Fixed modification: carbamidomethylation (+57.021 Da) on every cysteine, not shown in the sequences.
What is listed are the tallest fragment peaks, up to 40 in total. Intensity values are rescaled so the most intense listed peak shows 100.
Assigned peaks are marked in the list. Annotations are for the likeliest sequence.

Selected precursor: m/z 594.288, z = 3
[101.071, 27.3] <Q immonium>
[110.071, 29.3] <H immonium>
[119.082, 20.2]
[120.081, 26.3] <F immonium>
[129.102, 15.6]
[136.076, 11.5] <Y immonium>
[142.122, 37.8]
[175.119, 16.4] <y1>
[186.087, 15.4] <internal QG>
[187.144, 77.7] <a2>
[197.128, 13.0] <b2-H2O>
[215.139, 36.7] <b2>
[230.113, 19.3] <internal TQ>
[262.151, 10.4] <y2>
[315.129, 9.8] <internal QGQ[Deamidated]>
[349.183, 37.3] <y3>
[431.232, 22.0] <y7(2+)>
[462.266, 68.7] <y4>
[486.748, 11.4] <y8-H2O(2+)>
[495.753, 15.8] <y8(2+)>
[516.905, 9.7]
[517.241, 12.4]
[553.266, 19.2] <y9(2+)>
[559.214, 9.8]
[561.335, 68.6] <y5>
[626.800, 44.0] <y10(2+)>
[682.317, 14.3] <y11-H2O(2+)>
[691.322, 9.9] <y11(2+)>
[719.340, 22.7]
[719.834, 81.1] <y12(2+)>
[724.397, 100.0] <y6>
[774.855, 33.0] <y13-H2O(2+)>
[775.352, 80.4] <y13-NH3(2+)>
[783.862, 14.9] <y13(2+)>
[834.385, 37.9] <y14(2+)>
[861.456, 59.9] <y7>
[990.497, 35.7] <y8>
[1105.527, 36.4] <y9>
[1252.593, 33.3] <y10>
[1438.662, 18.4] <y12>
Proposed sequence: ITQGQ[Deamidated]FDEHYVLSSR, 0.95
Modified residues: deamidation on Q5 | Elemental formula: C78H117N21O27 | Monoisotopic mass: 1779.8428 Da | Explained intensity: 90% | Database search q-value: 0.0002 | From protein: Creatine kinase S-type, mitochondrial (CKMT2, P17540) | Protein positions: 150-164 | Organism: Homo sapiens | Neutral mass: 1779.842 Da

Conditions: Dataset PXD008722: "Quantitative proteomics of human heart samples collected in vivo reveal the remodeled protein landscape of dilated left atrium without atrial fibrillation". Species: Homo sapiens. Conditions of this sample: material: right atrium biopsy; clinical group: mitral valve regurgitation; fraction: 6. Peptides were generated by digestion with trypsin. Fragmentation was carried out by HCD, with Q Exactive as the instrument.